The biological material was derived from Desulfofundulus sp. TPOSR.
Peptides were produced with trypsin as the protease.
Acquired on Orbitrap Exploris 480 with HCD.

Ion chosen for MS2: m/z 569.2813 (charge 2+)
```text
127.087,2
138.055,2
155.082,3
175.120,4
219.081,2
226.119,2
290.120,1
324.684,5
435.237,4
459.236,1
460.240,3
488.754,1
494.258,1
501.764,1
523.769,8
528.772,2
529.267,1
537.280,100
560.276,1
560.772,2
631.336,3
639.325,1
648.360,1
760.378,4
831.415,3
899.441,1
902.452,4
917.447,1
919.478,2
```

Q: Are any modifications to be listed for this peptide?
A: The answer is yes: oxidation on M2.

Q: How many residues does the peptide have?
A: 10 residues long.

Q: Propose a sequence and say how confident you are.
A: AM(+15.99)AAEGRPYR [very strong, 99%]

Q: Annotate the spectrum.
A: 155.082 is b(2)-CH4SO, 175.120 is y(1), 219.081 is b(2), 226.119 is b(3)-CH4SO, 290.120 is b(3), 324.684 is y(5) 2+, 435.237 is y(3), 460.240 is y(8) 2+, 537.280 is prec-CH4SO 2+, 560.276 is prec-H2O 2+, 560.772 is prec-NH3 2+, 631.336 is y(5)-NH3, 639.325 is b(7)-CH4SO, 648.360 is y(5), 760.378 is y(6)-NH3, 831.415 is y(7)-NH3, 899.441 is b(9)-CH4SO, 902.452 is y(8)-NH3, 919.478 is y(8)